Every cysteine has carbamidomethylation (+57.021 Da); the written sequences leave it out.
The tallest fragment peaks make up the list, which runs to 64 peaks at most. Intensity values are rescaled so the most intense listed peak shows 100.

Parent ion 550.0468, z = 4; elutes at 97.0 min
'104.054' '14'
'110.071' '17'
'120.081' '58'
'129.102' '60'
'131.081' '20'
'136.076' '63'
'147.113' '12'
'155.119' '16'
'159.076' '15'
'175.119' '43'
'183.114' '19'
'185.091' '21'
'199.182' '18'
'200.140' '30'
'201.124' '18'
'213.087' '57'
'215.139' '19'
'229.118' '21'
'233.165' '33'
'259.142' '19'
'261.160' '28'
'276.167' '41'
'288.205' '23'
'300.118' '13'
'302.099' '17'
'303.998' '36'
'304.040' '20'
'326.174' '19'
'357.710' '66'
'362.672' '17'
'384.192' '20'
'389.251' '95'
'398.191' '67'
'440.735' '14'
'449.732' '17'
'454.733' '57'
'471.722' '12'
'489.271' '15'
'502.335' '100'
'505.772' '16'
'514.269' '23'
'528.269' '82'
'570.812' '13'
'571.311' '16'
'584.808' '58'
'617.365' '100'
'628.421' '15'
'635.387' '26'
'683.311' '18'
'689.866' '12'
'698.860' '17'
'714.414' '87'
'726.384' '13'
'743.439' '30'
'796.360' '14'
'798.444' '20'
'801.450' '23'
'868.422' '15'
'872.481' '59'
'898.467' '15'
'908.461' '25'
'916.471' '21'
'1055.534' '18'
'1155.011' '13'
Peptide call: SAKGENHAIFLLDSPDIITR, 0.99
PTMs: none; Chemical formula: C97H157N27O31; Precursor error: +1.9 ppm; Source protein: Tryptophan--tRNA ligase (trpS, A0AAI8QGE4); Protein's organism: Helicobacter cinaedi; Order not fixed by the main ion series: S1-A2, K3-H7
Matched peaks:
110.07	imm. H
120.08	imm. F
131.08	a2
159.08	b2
175.12	y1
185.09	int. SP
200.14	int. AK
201.12	int. LD-CO
213.09	int. PD
215.14	int. IT
229.12	int. LD
233.17	int. IF-CO
259.14	y2-NH3
261.16	int. IF
276.17	y2
300.12	int. DSP
326.17	int. PDI
357.71	y6(2+)
362.67	b7(2+)
389.25	y3
398.19	b8(2+)
449.73	y8-H2O(2+)
454.73	b9(2+)
489.27	int. FLLD
502.34	y4
528.27	b10(2+)
584.81	b11(2+)
617.37	y5
689.87	b13-H2O(2+)
698.86	b13(2+)
714.41	y6
801.45	y7
898.47	y8-H2O
908.46	b9
916.47	y8
1055.53	b10

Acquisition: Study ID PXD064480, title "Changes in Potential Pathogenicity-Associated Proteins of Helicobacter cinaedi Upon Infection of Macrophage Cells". Sample organism: Helicobacter cinaedi CCUG 18818 = ATCC BAA-847. Bacterial cells lysed in SDS/urea, reduced with DTT, alkylated with iodoacetamide, trypsin digested, StageTip desalted; nanoLC on 50 cm C18 column, Q Exactive HF-X DDA top-15 HCD; Mascot and X! Tandem search. Recorded for this sample: strain: ATCC BAA-847. Digestion enzyme: trypsin.